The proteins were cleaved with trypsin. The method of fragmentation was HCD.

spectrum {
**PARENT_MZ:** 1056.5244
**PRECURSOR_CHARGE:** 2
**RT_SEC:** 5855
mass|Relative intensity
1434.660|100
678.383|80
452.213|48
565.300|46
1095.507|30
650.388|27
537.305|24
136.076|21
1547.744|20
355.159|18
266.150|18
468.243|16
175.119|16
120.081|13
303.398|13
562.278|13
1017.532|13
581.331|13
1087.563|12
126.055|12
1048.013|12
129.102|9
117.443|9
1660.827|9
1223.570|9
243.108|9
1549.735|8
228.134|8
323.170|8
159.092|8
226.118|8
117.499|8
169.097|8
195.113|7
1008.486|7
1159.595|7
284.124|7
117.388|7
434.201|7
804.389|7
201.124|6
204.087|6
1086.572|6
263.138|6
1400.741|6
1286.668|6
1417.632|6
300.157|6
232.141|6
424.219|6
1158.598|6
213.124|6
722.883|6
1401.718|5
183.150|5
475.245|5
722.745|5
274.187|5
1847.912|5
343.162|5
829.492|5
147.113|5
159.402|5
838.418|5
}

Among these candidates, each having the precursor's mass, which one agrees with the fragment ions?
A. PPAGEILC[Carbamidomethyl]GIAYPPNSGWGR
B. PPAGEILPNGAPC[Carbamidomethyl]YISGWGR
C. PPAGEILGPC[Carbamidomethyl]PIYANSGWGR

Candidate B. The number of matched b and y ions is 14 for A, 17 for B and 13 for C.

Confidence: 0.99
Fragment ions: 175.119 y(1) | 232.141 y(2) | 475.245 y(4) | 562.278 y(5) | 838.418 y(7) | 1095.507 y(9) | 1223.570 y(11) | 1434.660 y(13) | 1547.744 y(14) | 1660.827 y(15) | 195.113 b(2) | 266.150 b(3) | 323.170 b(4) | 452.213 b(5) | 565.300 b(6) | 678.383 b(7) | 1017.532 b(11) | 1417.632 y(13)-17 | 434.201 b(5)-18 | 424.219 a(5) | 537.305 a(6) | 650.388 a(7) | 1048.013 prec-17^2+ | 169.097 internal-PA | 201.124 internal-IS | 226.118 internal-PAG | 243.108 internal-NGA | 300.157 internal-GEI | 355.159 internal-PAGE | 468.243 internal-PAGEI | 581.331 internal-PAGEIL | 136.076 imm(Y) | 159.092 imm(W)